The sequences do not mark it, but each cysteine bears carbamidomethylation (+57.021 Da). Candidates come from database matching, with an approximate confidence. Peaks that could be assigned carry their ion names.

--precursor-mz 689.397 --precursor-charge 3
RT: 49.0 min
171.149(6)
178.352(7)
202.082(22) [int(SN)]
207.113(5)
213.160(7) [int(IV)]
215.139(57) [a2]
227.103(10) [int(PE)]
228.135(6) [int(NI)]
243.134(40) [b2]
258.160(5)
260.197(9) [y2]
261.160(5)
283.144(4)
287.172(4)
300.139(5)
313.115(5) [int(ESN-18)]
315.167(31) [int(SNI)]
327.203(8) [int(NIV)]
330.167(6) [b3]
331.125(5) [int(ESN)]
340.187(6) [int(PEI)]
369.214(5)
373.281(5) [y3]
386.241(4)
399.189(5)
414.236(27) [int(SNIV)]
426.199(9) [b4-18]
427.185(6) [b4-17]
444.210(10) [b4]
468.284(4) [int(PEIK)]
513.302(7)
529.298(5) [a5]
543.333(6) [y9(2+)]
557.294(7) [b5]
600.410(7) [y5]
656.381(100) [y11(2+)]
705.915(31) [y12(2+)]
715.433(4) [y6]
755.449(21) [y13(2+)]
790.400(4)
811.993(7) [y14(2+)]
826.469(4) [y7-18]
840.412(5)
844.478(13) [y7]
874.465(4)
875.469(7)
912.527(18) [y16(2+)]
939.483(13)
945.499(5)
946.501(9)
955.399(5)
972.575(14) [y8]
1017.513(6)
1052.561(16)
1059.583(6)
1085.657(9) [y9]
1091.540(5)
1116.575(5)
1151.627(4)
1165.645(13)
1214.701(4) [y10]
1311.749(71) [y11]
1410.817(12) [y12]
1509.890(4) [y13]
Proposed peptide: LESNIVVPEIKEDQVLIK
Probability: 99%
Modified residues: none
Chemical formula: C93H160N22O30
Monoisotopic mass: 2065.1671 Da
Share of listed intensity explained: 78%
Cleavages seen: 14 of 17
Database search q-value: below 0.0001
Observed mass: 2065.169 Da
Stretches of unproven order: L1-E2, Q14-V15, I17-K18

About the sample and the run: Taxon: Arabidopsis thaliana. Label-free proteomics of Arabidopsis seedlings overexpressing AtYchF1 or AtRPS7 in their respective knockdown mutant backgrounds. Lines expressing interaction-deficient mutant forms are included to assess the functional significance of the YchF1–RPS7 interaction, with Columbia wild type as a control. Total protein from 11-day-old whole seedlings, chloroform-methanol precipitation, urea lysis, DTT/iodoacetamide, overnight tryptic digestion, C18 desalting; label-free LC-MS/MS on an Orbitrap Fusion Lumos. Sample conditions: material: whole seedlings; time: 11 days old. Digest: trypsin. Data were collected with HCD fragmentation on Orbitrap Fusion Lumos.